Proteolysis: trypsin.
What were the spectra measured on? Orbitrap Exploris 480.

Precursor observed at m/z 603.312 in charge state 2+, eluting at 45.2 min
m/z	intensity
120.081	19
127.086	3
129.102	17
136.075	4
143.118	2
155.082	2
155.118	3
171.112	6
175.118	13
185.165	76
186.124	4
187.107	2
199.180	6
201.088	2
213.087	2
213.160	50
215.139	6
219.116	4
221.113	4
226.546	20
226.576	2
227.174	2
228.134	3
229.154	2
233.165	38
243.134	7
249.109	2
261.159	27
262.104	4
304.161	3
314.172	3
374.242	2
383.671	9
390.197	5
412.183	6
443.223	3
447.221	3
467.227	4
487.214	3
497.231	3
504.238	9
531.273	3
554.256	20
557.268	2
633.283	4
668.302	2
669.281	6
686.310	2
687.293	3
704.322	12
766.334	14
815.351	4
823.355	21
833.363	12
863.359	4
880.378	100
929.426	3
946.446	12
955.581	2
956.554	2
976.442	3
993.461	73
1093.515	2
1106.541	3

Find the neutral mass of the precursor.
1204.609 Da, where the mass equals 2 times (m/z − 1.00728).

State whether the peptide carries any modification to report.
Modifications to report: none.

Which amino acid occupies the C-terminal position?
That is arginine (R).

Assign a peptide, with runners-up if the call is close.
VIIGGPDSYER (high)

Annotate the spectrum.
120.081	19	unassigned
127.086	3	int GP-CO
129.102	17	unassigned
136.075	4	Y immonium
143.118	2	int IG-CO
155.082	2	int GP
155.118	3	unassigned
171.112	6	int IG
175.118	13	y1
185.165	76	a2
186.124	4	unassigned
187.107	2	unassigned
199.180	6	int II-CO
201.088	2	unassigned
213.087	2	int PD
213.160	50	b2
215.139	6	unassigned
219.116	4	unassigned
221.113	4	unassigned
226.546	20	unassigned
226.576	2	unassigned
227.174	2	int II
228.134	3	int IGG
229.154	2	unassigned
233.165	38	unassigned
243.134	7	unassigned
249.109	2	unassigned
261.159	27	unassigned
262.104	4	unassigned
304.161	3	y2
314.172	3	unassigned
374.242	2	unassigned
383.671	9	y6++
390.197	5	unassigned
412.183	6	y7++
443.223	3	unassigned
447.221	3	unassigned
467.227	4	y3
487.214	3	unassigned
497.231	3	y9++
504.238	9	unassigned
531.273	3	unassigned
554.256	20	y4
557.268	2	unassigned
633.283	4	unassigned
668.302	2	unassigned
669.281	6	y5
686.310	2	unassigned
687.293	3	unassigned
704.322	12	unassigned
766.334	14	y6
815.351	4	unassigned
823.355	21	y7
833.363	12	unassigned
863.359	4	unassigned
880.378	100	y8
929.426	3	unassigned
946.446	12	unassigned
955.581	2	unassigned
956.554	2	unassigned
976.442	3	y9-NH3
993.461	73	y9
1093.515	2	unassigned
1106.541	3	y10